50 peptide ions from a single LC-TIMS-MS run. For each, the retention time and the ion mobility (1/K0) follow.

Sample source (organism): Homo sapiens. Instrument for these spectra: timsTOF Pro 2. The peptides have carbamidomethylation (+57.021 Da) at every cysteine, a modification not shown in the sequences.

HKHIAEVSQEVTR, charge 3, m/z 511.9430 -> 1/K0 0.827, RT 7.8 min
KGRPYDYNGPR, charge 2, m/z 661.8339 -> 1/K0 0.941, RT 7.9 min
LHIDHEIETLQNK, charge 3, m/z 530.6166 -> 1/K0 0.786, RT 20.5 min
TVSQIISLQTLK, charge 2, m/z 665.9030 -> 1/K0 0.998, RT 42.3 min
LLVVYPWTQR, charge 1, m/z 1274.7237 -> 1/K0 1.550, RT 48.0 min
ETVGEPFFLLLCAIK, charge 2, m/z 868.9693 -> 1/K0 1.107, RT 63.7 min
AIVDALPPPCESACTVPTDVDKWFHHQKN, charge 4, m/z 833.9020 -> 1/K0 1.000, RT 47.7 min
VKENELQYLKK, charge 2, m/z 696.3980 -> 1/K0 1.013, RT 13.1 min
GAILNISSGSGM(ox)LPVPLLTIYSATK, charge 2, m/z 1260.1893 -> 1/K0 1.368, RT 61.6 min
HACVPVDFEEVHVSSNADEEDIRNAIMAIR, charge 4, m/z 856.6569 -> 1/K0 1.101, RT 51.4 min
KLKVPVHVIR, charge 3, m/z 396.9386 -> 1/K0 0.795, RT 14.9 min
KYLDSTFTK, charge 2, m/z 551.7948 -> 1/K0 0.891, RT 15.0 min
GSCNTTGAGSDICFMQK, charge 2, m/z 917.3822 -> 1/K0 1.091, RT 23.9 min
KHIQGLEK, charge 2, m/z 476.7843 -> 1/K0 0.852, RT 6.0 min
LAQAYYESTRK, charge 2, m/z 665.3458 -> 1/K0 0.990, RT 9.7 min
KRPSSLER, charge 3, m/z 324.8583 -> 1/K0 0.698, RT 5.1 min
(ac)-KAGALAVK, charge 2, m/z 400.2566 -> 1/K0 0.749, RT 16.7 min
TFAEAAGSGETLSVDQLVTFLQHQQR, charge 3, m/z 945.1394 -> 1/K0 1.173, RT 59.2 min
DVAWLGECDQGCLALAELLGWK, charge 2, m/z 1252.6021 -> 1/K0 1.324, RT 63.4 min
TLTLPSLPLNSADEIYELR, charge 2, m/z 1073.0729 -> 1/K0 1.245, RT 60.0 min
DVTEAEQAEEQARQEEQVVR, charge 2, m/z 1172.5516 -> 1/K0 1.276, RT 24.7 min
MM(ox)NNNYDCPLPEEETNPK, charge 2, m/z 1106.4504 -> 1/K0 1.182, RT 20.1 min
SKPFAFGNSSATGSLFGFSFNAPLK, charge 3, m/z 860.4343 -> 1/K0 0.978, RT 59.0 min
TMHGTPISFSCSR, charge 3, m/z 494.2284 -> 1/K0 0.760, RT 19.8 min
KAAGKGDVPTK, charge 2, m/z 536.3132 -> 1/K0 0.852, RT 5.1 min
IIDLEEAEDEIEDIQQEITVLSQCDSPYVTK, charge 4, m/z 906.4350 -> 1/K0 1.080, RT 63.9 min
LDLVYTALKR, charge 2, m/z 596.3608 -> 1/K0 0.957, RT 32.7 min
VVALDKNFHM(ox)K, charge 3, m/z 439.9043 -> 1/K0 0.738, RT 12.3 min
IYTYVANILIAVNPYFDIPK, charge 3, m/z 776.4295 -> 1/K0 1.071, RT 63.3 min
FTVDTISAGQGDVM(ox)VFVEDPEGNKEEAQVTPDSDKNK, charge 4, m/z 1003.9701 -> 1/K0 1.150, RT 42.1 min
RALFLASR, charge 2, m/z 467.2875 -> 1/K0 0.841, RT 18.2 min
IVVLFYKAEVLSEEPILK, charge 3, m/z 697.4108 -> 1/K0 0.995, RT 56.6 min
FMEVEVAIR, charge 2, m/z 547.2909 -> 1/K0 0.869, RT 37.1 min
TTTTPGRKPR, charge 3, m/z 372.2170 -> 1/K0 0.701, RT 4.0 min
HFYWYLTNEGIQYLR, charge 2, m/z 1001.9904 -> 1/K0 1.177, RT 52.4 min
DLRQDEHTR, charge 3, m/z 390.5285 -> 1/K0 0.713, RT 5.9 min
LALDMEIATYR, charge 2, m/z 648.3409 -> 1/K0 0.938, RT 43.3 min
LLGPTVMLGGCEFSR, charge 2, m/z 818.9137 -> 1/K0 1.059, RT 49.1 min
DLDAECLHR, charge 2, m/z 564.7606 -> 1/K0 0.902, RT 13.0 min
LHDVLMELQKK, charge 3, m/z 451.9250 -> 1/K0 0.778, RT 23.3 min
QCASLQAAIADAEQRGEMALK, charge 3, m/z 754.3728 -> 1/K0 1.093, RT 49.6 min
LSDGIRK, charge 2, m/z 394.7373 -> 1/K0 0.772, RT 6.7 min
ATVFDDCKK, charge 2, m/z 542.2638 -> 1/K0 0.884, RT 9.3 min
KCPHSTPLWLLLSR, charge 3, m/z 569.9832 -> 1/K0 0.810, RT 46.3 min
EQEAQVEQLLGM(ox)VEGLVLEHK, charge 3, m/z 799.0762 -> 1/K0 1.034, RT 61.9 min
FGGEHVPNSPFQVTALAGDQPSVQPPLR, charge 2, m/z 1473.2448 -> 1/K0 1.402, RT 49.7 min
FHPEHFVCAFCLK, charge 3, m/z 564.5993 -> 1/K0 0.825, RT 35.8 min
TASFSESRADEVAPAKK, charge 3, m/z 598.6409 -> 1/K0 0.896, RT 10.5 min
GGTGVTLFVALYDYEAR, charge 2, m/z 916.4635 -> 1/K0 1.157, RT 59.7 min
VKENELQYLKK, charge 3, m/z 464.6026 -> 1/K0 0.744, RT 13.0 min